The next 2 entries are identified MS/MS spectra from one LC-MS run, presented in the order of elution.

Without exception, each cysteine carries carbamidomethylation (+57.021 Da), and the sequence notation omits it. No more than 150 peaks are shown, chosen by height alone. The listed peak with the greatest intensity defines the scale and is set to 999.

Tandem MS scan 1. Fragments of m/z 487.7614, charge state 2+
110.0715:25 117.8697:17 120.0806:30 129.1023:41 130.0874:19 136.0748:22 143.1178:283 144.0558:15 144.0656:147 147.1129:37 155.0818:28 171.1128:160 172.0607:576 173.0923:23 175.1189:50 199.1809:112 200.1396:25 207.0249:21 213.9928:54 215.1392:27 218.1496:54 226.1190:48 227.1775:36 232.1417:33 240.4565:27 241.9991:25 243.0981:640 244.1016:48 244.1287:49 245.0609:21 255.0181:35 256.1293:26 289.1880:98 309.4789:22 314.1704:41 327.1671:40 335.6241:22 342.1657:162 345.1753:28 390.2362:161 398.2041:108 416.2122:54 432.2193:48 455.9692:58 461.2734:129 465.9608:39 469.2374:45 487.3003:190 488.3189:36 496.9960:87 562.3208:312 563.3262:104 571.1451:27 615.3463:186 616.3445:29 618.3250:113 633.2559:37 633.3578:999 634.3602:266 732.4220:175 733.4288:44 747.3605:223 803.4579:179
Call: [+42.0106]-EAVATATAAK
Match probability: 0.99
Share of listed intensity explained: 75%
Species: Homo sapiens
Neutral mass: 973.508 Da
Order not shown by the fragments: none
Fragment matches: 147.1129 y1+, 218.1496 y2+, 289.1880 y3+, 390.2362 y4+, 461.2734 y5+, 562.3208 y6+, 633.3578 y7+, 732.4220 y8+, 803.4579 y9+, 172.0607 b1+, 243.0981 b2+, 342.1657 b3+, 129.1023 y1-H2O+, 130.0874 y1-NH3+, 200.1396 y2-H2O+, 615.3463 y7-H2O+, 144.0656 a1+, 314.1704 a3+, 143.1178 internal AV-CO, 155.0818 internal AT-H2O, 171.1128 internal AV, 173.0923 internal AT, 226.1190 internal ATA-H2O, 244.1287 internal ATA, 345.1753 internal ATAT, 244.1016 b2+ iso1, 563.3262 y6+ iso1, 616.3445 y7-H2O+ iso1, 634.3602 y7+ iso1, 733.4288 y8+ iso1

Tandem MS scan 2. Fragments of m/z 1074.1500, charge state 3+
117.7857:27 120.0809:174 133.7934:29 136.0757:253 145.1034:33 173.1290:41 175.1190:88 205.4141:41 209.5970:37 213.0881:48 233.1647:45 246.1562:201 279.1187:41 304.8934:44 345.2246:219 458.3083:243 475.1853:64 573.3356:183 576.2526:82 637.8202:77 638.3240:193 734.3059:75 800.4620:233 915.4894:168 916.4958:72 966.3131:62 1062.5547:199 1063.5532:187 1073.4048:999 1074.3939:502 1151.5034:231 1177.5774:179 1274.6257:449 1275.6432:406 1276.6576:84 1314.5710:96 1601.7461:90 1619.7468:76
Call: [+42.0106]-FLDGKDGDFDYSTVDDNPDFDNLDIVAR
Match probability: 0.90
Share of listed intensity explained: 48%
Species: Homo sapiens
Neutral mass: 3219.428 Da
Order not shown by the fragments: F1-N17, N22-L23
Fragment matches: 175.1190 y1+, 246.1562 y2+, 345.2246 y3+, 458.3083 y4+, 573.3356 y5+, 800.4620 y7+, 915.4894 y8+, 1062.5547 y9+, 1177.5774 y10+, 1274.6257 y11+, 637.8202 y11++, 213.0881 internal PD, 475.1853 internal PDFD, 120.0809 immonium F, 136.0757 immonium Y, 916.4958 y8+ iso1, 1063.5532 y9+ iso1

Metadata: Species: Homo sapiens. The digesting enzyme was trypsin. Fragmentation = HCD.